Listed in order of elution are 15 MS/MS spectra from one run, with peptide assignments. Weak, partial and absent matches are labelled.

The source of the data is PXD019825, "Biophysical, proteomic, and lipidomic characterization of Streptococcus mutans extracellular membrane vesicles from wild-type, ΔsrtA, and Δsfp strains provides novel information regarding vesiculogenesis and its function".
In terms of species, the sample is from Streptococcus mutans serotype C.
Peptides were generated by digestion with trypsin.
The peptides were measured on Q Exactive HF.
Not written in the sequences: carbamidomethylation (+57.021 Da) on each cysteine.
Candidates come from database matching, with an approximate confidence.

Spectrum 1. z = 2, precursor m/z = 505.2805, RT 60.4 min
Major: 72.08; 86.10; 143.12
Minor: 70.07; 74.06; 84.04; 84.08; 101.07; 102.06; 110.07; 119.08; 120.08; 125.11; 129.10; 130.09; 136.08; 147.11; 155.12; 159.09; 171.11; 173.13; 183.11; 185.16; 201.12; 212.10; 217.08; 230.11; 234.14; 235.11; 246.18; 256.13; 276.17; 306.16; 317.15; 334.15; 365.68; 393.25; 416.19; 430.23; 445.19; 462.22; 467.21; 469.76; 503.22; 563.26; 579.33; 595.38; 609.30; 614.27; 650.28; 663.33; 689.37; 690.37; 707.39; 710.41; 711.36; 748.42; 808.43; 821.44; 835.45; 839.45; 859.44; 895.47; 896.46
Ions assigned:
y1 +K 147.11
y2 +S 234.14
y6 710.41
y7 +E 839.45
y8^2 +V 469.76
b2 +AV 171.11
b6 663.33
y1-H2O 129.10
y1-NH3 130.09
y7-H2O 821.44
a2 143.12
immonium V 72.08
immonium E-H2O 84.04
immonium K-NH3 84.08
immonium L/I 86.10
immonium E 102.06
Peptide: AVEDLLLSK with a sodium ion in place of a proton (+21.982 Da) (unlocalised)
Confidence: 90%
Another precursor seems to contribute: LSTQWFVK, 2+, precursor 504.78. Ions: b2 201.12, y2 246.18, y3 393.25, b4 430.23, y4 579.33, y5 707.39, y6 808.43, y7 895.47

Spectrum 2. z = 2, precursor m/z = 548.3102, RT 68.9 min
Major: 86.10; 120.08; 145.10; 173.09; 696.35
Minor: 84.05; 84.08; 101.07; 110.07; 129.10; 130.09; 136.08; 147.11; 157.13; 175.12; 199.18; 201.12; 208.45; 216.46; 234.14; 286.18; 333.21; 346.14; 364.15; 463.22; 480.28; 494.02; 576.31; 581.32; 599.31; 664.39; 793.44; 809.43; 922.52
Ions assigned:
y1 +K 147.11
y2 +S 234.14
y3 +V 333.21
y4 +F 480.28
y5 +T 581.32
y6 +D 696.35
y7 +L 809.43
y8 +L 922.52
b2 +TA 173.09
b3 +L 286.18
y1-H2O 129.10
y1-NH3 130.09
a2 145.10
int DTF-H2O 346.14
int DTF 364.15
int DTFV 463.22
immonium K-NH3 84.08
immonium L/I 86.10
immonium F 120.08
Peptide: TALLDTFVSK via the M+1 peak
Confidence: 99%
Modifications: none
Cleavages seen: 8 of 9
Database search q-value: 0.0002

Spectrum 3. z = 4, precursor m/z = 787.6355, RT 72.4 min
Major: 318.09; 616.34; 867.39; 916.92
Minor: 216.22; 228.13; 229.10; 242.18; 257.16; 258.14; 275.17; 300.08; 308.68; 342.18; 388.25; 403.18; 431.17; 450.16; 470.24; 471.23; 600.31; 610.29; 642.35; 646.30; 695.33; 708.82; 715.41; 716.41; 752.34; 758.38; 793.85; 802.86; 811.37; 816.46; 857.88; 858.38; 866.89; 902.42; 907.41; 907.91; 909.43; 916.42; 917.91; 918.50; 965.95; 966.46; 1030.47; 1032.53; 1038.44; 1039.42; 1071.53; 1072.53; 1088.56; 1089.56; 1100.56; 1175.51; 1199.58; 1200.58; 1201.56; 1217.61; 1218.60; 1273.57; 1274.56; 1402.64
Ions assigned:
y2 +QK 275.17
y3 +L 388.25
y5 +PM 616.34
y5^2 308.68
y6 +V 715.41
y7 +T 816.46
y9 +N[Deamidated]T 1032.53
y10 +G 1089.56
y11 +Q 1217.61
b3 +DSD 318.09
b4 +I 431.17
b6 +KS 646.30
b9 +YND 1038.44
b13^2 708.82
b14^2 +S 752.34
b15^2 +T 802.86
b16^2 +Q 866.89
b17^2 +V 916.42
b18^2 +V 965.95
y2-H2O 257.16
y2-NH3 258.14
y10-H2O 1071.53
y10-NH3 1072.53
y11-NH3 1200.58
y11-H2O^2 600.31
b3-H2O 300.08
b15-H2O^2 793.85
b16-H2O^2 857.88
b16-NH3^2 858.38
b17-H2O^2 907.41
b17-NH3^2 907.91
a4 403.18
int QV 228.13
int PM 229.10
int IK 242.18
int PML 342.18
int PMLQ 470.24
b16^2+i 867.39
b17^2+i 916.92
Peptide: DSDIKSYNDIAGHSTQVVQGN[Deamidated]TTVPMLQK
Confidence: 90%
Modifications: deamidation on N21
Cleavages seen: 17 of 28

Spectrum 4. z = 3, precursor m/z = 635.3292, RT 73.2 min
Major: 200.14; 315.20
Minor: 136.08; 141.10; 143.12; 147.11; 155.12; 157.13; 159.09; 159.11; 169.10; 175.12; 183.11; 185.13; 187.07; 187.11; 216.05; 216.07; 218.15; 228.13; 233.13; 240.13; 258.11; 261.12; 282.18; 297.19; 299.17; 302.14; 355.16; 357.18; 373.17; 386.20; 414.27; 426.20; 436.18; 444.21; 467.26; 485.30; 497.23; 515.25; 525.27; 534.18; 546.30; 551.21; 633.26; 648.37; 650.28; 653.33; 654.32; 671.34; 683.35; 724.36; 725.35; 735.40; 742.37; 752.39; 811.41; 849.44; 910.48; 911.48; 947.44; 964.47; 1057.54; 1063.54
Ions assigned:
y1 +K 147.11
y2 +A 218.15
y3 +P 315.20
y4 +V 414.27
y5 +A 485.30
y6 +Y 648.37
y7 +S 735.40
y8 +N 849.44
y9 +N[Deamidated] 964.47
y10 +V 1063.54
b2 +NL 228.13
b3 +A 299.17
b4 +S 386.20
b7 +VDA 671.34
b8 +A 742.37
y3-H2O 297.19
y9-NH3 947.44
b5-H2O 467.26
b7-H2O 653.33
b8-H2O 724.36
b8-NH3 725.35
a2 200.14
int PA-CO 141.10
int LA-CO 157.13
int SV-CO 159.11
int PA 169.10
int LA 185.13
int DA 187.07
int SV 187.11
int DAA 258.11
int SVD 302.14
int VDAA 357.18
int ASVD 373.17
int NSYA 436.18
immonium Y 136.08
Peptide: NLASVDAAVVN[Deamidated]NSYAVPAK
Confidence: 95%
Modifications: deamidation on N11
Cleavages seen: 15 of 18
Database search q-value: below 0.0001

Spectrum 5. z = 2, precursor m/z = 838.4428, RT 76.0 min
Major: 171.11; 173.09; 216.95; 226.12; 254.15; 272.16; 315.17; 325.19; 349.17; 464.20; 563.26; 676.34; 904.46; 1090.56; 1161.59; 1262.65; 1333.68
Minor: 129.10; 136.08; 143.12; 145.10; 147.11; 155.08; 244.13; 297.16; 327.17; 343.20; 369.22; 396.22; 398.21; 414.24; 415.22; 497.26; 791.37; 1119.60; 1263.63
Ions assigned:
y1 +K 147.11
y3 +SD 349.17
y4 +N[Deamidated] 464.20
y5 +V 563.26
y6 +I 676.34
y7 +D 791.37
y8 +L 904.46
y10 +SV 1090.56
y11 +A 1161.59
y12 +T 1262.65
y13 +A 1333.68
b2 +VA 171.11
b3 +T 272.16
b4 +A 343.20
b5 +A 414.24
y1-H2O 129.10
y2-H2O 244.13
b3-H2O 254.15
b4-H2O 325.19
b5-H2O 396.22
b6-H2O 497.26
a2 143.12
int AT-CO 145.10
int AT-H2O 155.08
int AT 173.09
int ATAA 315.17
Peptide: VATAATASVLDIVN[Deamidated]SDK
Confidence: 99%
Modifications: deamidation on N14
Cleavages seen: 13 of 16
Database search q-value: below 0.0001

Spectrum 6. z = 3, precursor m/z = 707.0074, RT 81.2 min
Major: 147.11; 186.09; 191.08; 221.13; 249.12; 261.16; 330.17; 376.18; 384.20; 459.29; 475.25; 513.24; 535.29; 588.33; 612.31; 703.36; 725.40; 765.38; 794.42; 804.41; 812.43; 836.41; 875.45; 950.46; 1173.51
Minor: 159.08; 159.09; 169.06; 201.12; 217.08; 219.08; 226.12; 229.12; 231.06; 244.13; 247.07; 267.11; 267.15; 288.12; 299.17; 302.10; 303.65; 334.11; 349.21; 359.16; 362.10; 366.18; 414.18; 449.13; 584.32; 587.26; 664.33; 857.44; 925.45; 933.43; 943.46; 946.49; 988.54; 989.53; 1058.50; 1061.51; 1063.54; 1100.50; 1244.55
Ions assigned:
y1 +K 147.11
y2 +N 261.16
y3 +N[Deamidated] 376.18
y4 +V 475.25
y5 +L 588.33
y6 +D 703.36
y7 +T 804.41
y8 +A 875.45
y9 +A 946.49
y10 +D 1061.51
b3 +VFH 384.20
b4 +E 513.24
b5 +V 612.31
b6 +L 725.40
b7 +S 812.43
b8 +M 943.46
b9 +D 1058.50
b10 +D 1173.51
b10^2 587.26
b11 +A 1244.55
y2-NH3 244.13
y3-NH3 359.16
y8-H2O 857.44
b7-H2O 794.42
b8-H2O 925.45
a5 584.32
int SM-CO 191.08
int LS 201.12
int TD 217.08
int SM 219.08
int EV 229.12
int DD 231.06
int MD 247.07
int HE 267.11
int ATD 288.12
int DDA 302.10
int TDL 330.17
int SMD 334.11
int MDD 362.10
int FHE 414.18
int SMDD 449.13
Peptide: VFHEVLSMDDAATDLVN[Deamidated]NK
Confidence: 95%
Modifications: deamidation on N17
Cleavages seen: 16 of 18
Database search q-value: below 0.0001

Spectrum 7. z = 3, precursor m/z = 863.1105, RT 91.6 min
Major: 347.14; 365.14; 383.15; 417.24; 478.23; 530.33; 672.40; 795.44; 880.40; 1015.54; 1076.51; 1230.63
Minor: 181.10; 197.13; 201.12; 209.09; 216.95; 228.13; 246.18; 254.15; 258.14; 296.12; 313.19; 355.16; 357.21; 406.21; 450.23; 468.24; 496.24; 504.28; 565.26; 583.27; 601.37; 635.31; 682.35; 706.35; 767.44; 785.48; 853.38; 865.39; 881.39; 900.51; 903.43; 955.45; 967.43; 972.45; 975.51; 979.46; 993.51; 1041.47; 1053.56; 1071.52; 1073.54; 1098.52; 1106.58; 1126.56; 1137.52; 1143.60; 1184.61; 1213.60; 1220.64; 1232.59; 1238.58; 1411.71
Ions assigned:
y4 504.28
y5 +M 635.31
y6 +A 706.35
y7 +M[Oxidation] 853.38
y8 +N 967.43
y10 +GL 1137.52
y11 +T 1238.58
b6 682.35
b7 +L 795.44
b12 1220.64
y8-CH4SO 903.43
y10-CH4SO 1073.54
b9-H2O 975.51
a7 767.44
Peptide: ERPDAILPTLGGQTGLNM[Oxidation]AMELSR via the M+1 peak
Confidence: 90%
Modifications: oxidation on M18
Cleavages seen: 10 of 23
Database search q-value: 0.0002

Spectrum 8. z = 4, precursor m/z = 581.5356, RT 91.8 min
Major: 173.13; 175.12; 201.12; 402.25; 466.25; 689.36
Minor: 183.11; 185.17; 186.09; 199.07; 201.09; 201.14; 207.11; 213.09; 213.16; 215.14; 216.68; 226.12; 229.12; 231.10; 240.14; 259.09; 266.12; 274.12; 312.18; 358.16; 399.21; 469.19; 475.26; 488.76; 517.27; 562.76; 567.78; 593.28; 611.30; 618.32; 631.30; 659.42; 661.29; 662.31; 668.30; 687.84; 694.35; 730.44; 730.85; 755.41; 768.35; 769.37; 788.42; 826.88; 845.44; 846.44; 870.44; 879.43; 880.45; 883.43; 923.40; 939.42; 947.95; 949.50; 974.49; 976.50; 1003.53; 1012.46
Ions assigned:
y1 +R 175.12
y3 +NL 402.25
y4 +D 517.27
y5 +T 618.32
y6 +A 689.36
y7 +V 788.42
y8 +G 845.44
y10^2 +QE[Cation:Na] 562.76
y11^2 +H 631.30
y12^2 +L 687.84
y13^2 +Y 769.37
y14^2 +D 826.88
y15^2 +L 883.43
y16^2 +E 947.95
y17^2 +E 1012.46
b2 +SL 201.12
b13^2 768.35
y16-NH3^2 939.42
b2-H2O 183.11
a2 173.13
int LV-CO 185.17
int LV 213.16
int VE 229.12
int EE-CO 231.10
int EE 259.09
int HQ 266.12
int VEE 358.16
Peptide: SLVEELDYLHQEGVATDNLR with a sodium ion in place of a proton (+21.982 Da); the site is not settled
Confidence: 90%

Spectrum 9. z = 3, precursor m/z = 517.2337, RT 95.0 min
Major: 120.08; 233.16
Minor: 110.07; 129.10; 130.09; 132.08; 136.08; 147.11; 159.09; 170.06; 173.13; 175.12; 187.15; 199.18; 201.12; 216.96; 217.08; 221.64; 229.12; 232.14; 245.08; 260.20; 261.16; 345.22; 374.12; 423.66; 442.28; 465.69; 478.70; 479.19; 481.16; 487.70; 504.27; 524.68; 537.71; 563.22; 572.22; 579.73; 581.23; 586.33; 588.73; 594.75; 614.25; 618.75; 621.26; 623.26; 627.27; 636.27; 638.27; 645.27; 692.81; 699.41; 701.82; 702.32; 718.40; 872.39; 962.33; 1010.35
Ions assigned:
y1 +K 147.11
y10^2 588.73
y11^2 +L 645.27
y12^2 +I 701.82
b2 +FI 261.16
b5 +LSD[Cation:Ca] 614.25
y1-H2O 129.10
y1-NH3 130.09
y10-H2O^2 579.73
y11-H2O^2 636.27
y12-H2O^2 692.81
a2 233.16
int LS-CO 173.13
int LS 201.12
immonium F 120.08
immonium Y 136.08
Peptide: FILSDGYAYFTSK with a calcium ion in place of two protons (+37.947 Da); the site is not settled
Confidence: 30%

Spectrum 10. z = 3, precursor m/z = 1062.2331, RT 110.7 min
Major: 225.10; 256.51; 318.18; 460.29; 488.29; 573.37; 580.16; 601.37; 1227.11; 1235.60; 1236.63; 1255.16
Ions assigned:
y21^2 1235.60
b3 +FGL 318.18
b5 +IG 488.29
b6 +L 601.37
y21-NH3^2 1227.11
a5 460.29
a6 573.37
Peptide: FGLIGLLPPHIQTLKEQAEQTYAQMQTK via the M+1 peak
Confidence: 55%

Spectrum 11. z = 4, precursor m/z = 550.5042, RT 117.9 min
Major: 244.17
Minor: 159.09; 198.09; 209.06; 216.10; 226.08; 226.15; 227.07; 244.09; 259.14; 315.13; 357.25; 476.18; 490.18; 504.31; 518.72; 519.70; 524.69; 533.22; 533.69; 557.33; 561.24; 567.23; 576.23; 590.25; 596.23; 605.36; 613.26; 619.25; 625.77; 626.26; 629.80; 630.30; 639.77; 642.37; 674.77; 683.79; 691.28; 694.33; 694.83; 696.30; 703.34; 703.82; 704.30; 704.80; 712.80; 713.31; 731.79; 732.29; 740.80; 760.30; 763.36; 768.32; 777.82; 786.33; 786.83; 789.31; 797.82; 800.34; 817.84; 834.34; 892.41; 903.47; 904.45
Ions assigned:
y2 +PK 244.17
y3 +L 357.25
y4 +F 504.31
y5 +T 605.36
y11^2 629.80
y12^2 +F 703.34
y15^2 +NTY 892.41
b2 +DQ 244.09
b3 +A 315.13
y2-H2O 226.15
y12-H2O^2 694.33
y12-NH3^2 694.83
b2-H2O 226.08
b2-NH3 227.07
b6-H2O 613.26
a2 216.10
Peptide: DQATNTYFSLVSDNTFLPK with a calcium ion in place of two protons (+37.947 Da) (unlocalised)
Confidence: 90%

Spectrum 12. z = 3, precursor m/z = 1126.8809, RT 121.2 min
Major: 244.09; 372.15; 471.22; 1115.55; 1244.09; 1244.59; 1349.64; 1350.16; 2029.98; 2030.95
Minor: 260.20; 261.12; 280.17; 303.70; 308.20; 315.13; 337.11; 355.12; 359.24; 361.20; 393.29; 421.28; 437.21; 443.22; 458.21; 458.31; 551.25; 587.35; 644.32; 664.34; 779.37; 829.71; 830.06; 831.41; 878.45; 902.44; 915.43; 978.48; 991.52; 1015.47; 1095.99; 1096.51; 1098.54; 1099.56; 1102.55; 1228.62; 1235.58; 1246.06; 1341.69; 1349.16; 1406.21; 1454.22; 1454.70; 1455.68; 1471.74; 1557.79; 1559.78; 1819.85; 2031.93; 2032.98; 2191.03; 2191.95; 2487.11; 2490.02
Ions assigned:
y3 +ALR 359.24
y4 +V 458.31
y5 +E 587.35
y7 +ED 831.41
y8 +F 978.48
y9 +H 1115.55
y10 +I 1228.62
y11 +L 1341.69
y13 +SE 1557.79
y17 2030.95
y18^2 +C 1095.99
y21^2 +PTV 1244.59
y23^2 +PI 1349.64
y25^2 +PL 1454.70
b2 +DQ 244.09
b3 +Q 372.15
b4 +V 471.22
y15-NH3^2 915.43
y21-H2O^2 1235.58
y27-NH3^2 1559.78
b3-NH3 355.12
b5-NH3 551.25
b6-NH3 664.34
a4 443.22
int PLP 308.20
int PLPI 421.28
int PTVC 458.21
Peptide: DQQVPLPIPTVCPSCQ[Deamidated]SELIHFEDEVALR
Confidence: 90%
Modifications: deamidation on Q16
Cleavages seen: 16 of 28
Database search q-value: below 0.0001

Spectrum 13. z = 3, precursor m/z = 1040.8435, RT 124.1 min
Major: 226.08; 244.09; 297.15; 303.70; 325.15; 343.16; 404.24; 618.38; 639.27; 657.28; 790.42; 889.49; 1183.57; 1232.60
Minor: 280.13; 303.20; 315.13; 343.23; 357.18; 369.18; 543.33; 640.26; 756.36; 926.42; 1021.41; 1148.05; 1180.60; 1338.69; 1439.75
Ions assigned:
y3 +VGK 303.20
b2 +DQ 244.09
b3 +A 315.13
b2-H2O 226.08
Peptide: DQAVVN[Deamidated]ENANKDSDVFNTQRDLTAGIVGK via the M+1 peak
Confidence: 15%
Could also be: DQAVVNENAN[Deamidated]KDSDVFNTQRDLTAGIVGK via the M+1 peak - 15%; DQAVVNEN[Deamidated]ANKDSDVFNTQRDLTAGIVGK via the M+1 peak - 10%; DQAVVNENANKDSDVFN[Deamidated]TQRDLTAGIVGK via the M+1 peak - 10%

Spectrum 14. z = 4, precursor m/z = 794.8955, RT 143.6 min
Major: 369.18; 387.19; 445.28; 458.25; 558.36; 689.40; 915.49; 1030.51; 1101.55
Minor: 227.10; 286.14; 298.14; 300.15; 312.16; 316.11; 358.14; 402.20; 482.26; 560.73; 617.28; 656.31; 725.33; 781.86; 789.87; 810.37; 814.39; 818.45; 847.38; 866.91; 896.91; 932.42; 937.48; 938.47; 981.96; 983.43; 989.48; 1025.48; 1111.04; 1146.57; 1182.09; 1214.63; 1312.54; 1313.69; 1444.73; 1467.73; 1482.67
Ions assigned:
y4 445.28
y5 +I 558.36
y6 +M 689.40
y7 +E 818.45
y8 +P 915.49
y8^2 458.25
y9 +D 1030.51
y10 +A 1101.55
y11 +L 1214.63
y12 +V 1313.69
y13 +M 1444.73
b3 +AVD 286.14
b4 +T 387.19
b15 1482.67
b16^2 +H 810.37
b17^2 +L 866.91
b18^2 +M 932.42
b19^2 +V 981.96
b4-H2O 369.18
b5-H2O 482.26
int PE 227.10
int LAD 300.15
int PEM 358.14
int PEMIGQ 656.31
Peptide: AVDTLGEEAAAVFDAHLMVLADPEMIGQIK and a sodium ion in place of a proton (+21.982 Da), position not fixed by the fragments
Confidence: 40%

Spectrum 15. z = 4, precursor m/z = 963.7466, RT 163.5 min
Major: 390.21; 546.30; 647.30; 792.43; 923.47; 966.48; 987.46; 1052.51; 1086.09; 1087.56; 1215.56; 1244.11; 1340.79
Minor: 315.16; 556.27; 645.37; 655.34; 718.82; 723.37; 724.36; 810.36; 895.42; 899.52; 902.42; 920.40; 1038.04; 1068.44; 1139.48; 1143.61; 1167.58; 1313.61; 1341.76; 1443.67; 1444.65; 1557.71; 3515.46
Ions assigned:
y8 899.52
b6 647.30
b7 +Y 810.36
b9 +EE 1068.44
b10 +A 1139.48
Peptide: FGEEALYEEALNSILPAAYEEAVAELELDVVTQPK via the M+1 peak
Confidence: 55%
Could also be: FGEEALYEEALN[Deamidated]SILPAAYEEAVAELELDVVTQPK - 5%
The 1 Da shift has two readings: isotope or deamidation.